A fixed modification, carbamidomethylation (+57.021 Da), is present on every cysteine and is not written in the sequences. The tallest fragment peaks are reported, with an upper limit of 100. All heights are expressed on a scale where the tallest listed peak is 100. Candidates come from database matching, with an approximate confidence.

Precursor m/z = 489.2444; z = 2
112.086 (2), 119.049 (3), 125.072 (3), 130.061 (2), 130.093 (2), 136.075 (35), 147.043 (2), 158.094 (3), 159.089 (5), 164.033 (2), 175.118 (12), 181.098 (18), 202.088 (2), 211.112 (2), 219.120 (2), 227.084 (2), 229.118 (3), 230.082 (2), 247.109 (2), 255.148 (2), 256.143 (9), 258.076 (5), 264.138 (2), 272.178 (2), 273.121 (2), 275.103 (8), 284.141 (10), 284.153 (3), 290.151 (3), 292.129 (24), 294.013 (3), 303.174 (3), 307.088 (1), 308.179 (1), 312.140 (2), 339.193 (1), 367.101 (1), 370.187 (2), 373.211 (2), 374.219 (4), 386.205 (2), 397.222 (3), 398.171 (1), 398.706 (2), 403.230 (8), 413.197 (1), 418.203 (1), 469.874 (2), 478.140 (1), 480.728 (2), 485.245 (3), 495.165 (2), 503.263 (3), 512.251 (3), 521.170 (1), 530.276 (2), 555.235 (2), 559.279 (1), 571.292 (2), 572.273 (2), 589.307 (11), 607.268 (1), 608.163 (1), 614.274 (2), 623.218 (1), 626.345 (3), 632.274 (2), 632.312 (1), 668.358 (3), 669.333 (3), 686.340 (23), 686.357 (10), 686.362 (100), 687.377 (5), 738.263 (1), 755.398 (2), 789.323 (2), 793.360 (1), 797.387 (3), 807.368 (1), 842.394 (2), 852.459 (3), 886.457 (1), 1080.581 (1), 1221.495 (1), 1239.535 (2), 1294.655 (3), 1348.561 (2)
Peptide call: YQPWLDR [very high]
PTMs: none
Chemical formula: C46H64N12O12
Monoisotopic mass: 976.4767 Da
Precursor mass error: -2.5 ppm
Share of listed intensity explained: 62%
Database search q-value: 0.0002
Neutral mass: 976.474 Da
Stretches of unproven order: Y1-Q2
Peak labels: 112.086: immonium R-17 | 136.075: immonium Y | 158.094: y1-17 | 159.089: immonium W | 175.118: y1 | 229.118: internal LD | 256.143: internal PW-28 | 264.138: a2 | 273.121: y2-17 | 275.103: b2-17 | 284.141: internal PW | 290.151: y2 | 292.129: b2 | 386.205: y3-17 | 397.222: internal PWL | 398.706: y6-18^2 | 403.230: y3 | 480.728: precursor-17^2 | 512.251: internal PWLD | 571.292: y4-18 | 572.273: y4-17 | 589.307: y4 | 668.358: y5-18 | 669.333: y5-17 | 686.362: y5 | 687.377: y5 isotope | 797.387: y6-17

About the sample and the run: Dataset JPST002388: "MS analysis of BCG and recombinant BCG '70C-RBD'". The protein sample was treated with trypsin for digestion. MS instrument: TripleTOF 5600.